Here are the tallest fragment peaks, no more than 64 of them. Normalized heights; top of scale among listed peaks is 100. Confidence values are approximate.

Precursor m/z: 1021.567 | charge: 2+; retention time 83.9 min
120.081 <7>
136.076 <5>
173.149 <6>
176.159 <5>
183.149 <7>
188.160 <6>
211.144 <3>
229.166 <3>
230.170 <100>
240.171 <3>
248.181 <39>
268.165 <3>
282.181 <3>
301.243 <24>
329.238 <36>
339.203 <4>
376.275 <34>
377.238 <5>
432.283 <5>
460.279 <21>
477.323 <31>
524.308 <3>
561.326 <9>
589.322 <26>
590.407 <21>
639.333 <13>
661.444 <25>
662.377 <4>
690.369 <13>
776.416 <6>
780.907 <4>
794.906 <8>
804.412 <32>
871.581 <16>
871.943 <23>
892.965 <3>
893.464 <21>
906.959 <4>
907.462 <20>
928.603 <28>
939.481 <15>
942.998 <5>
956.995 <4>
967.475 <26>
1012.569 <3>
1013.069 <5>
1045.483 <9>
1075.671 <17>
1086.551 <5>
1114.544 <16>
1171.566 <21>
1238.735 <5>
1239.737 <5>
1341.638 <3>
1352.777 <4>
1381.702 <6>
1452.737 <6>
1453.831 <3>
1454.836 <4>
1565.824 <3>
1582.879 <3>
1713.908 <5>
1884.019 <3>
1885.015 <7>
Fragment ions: {"F immonium": 120.081, "Y immonium": 136.076, "internal PI-CO": 183.149, "internal PI": 211.144, "intact tag": 230.170, "internal GPI": 268.165, "internal PIA": 282.181, "a1": 301.243, "b1": 329.238, "internal GPIA": 339.203, "y1": 376.275, "a2": 432.283, "b2": 460.279, "y2": 477.323, "a3": 561.326, "b3": 589.322, "y3": 590.407, "y4": 661.444, "a4": 662.377, "b4": 690.369, "a5": 776.416, "b5": 804.412, "y6": 871.581, "y7": 928.603, "a6": 939.481, "b6": 967.475, "prec-H2O 2+": 1012.569, "prec-NH3 2+": 1013.069, "y8": 1075.671, "a7": 1086.551, "b7": 1114.544, "b8": 1171.566, "y9": 1238.735, "y9 isotope": 1239.737, "y10": 1352.777, "b10": 1381.702, "b11": 1452.737, "y11": 1453.831, "y11 isotope": 1454.836, "b12": 1565.824, "y12": 1582.879, "y13": 1713.908}
Top hit: (tmt)-VMETNYFGPIALTK(tmt) (confidence 0.99)
Mods: a TMT 6/10/11-plex tag on the N-terminus and a TMT 6/10/11-plex tag on K14
Cleavages seen: 12 of 13
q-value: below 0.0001
Organism: Equus caballus
Observed mass: 2041.119 Da

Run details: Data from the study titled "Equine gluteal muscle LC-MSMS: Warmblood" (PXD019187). The origin of the sample is Equus caballus. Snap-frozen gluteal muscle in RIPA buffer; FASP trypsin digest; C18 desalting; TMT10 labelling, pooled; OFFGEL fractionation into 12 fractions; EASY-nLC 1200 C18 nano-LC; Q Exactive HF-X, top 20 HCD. Conditions of this sample: strain: Warmblood; material: gluteus medius muscle; mixed groups: myofibrillar myopathy and control horses in one TMT10 set; extract: RIPA buffer protein extract, tryptic peptides. enzyme=trypsin.